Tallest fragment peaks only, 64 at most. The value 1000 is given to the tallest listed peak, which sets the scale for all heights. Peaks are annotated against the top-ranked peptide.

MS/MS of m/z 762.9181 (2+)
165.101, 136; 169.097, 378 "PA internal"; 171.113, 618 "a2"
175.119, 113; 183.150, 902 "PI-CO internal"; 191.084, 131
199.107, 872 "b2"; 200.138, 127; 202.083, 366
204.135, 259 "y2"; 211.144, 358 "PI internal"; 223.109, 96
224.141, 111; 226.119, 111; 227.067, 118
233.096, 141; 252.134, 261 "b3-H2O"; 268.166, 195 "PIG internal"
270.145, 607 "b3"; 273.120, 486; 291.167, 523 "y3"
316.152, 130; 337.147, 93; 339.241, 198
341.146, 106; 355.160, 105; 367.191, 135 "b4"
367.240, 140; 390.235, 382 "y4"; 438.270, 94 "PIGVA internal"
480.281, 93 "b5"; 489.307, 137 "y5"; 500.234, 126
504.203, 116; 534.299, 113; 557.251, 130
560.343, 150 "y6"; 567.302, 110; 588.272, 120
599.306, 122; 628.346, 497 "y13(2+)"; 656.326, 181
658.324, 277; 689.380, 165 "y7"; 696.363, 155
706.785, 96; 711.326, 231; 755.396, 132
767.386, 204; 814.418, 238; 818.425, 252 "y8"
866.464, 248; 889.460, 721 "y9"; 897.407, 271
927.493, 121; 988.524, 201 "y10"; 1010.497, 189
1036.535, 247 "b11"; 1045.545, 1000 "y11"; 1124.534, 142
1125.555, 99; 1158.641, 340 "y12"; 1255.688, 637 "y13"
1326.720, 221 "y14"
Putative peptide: TPAPIGVAEEAVVSGK (secure, 99%)
PTMs: none
Calculated monoisotopic mass: 1523.8195 Da
Mass error: +1.4 ppm
Explained intensity: 63%
Bond coverage: 13 of 15
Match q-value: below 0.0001
Protein match: Copper-binding protein (Rmet_0422, Q1LRB8)
Position in protein: 37-52
Observed mass: 1523.822 Da

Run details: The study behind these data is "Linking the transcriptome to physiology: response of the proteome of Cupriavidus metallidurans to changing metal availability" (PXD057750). Organism of origin: Cupriavidus metallidurans CH34. Cleavage enzyme: trypsin. Fragmentation by HCD; spectra measured on Orbitrap Exploris 480.